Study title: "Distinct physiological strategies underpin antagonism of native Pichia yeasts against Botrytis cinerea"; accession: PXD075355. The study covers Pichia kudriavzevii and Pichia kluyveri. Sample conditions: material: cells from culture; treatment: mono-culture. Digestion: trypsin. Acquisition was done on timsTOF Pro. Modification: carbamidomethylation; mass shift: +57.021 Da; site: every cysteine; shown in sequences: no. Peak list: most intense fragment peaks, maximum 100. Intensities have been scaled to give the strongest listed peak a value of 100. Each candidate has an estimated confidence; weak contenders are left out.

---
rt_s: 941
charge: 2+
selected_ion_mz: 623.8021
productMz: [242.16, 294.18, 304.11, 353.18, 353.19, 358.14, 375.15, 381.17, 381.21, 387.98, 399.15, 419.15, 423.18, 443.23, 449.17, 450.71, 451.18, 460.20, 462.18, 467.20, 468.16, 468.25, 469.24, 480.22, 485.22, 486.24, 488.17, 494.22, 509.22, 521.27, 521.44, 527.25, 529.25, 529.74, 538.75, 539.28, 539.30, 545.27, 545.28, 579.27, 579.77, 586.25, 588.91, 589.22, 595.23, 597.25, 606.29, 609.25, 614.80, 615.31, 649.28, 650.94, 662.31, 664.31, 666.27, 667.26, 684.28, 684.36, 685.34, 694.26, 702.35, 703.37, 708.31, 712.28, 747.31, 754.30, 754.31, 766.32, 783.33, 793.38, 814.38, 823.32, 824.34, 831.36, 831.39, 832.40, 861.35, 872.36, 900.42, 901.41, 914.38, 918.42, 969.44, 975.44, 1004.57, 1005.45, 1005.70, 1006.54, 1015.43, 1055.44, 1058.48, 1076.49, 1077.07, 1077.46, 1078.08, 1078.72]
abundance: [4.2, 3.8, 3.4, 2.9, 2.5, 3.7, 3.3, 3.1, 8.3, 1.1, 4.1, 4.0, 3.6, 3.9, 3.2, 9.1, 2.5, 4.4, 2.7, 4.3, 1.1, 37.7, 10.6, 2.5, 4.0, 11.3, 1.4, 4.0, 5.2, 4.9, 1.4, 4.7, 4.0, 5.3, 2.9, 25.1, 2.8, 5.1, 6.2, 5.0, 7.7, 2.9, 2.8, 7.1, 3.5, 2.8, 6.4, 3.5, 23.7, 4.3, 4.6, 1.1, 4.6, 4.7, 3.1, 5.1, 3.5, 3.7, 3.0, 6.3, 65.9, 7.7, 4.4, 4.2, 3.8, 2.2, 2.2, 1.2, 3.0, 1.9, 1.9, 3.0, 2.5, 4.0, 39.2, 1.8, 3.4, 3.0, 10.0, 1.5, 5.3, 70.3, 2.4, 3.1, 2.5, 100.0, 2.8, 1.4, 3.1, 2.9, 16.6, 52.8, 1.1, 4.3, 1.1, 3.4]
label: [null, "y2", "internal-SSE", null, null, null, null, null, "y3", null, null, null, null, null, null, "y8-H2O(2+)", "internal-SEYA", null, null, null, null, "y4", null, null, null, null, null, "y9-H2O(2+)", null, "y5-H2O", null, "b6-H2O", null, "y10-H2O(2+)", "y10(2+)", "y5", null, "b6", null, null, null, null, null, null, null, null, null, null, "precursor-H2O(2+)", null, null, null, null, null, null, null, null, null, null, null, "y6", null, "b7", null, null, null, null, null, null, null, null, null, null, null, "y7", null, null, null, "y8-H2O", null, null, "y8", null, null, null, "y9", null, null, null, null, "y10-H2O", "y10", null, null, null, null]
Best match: GLASSEYASSFK
ID confidence: 99%
Theoretical neutral mass: 1245.5877 Da
Precursor mass error: +1.5 ppm
Intensity explained: 65%
Cleavages seen: 9 of 11
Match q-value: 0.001
Measured neutral mass: 1245.590 Da
Cleavage: one end was not made by the enzyme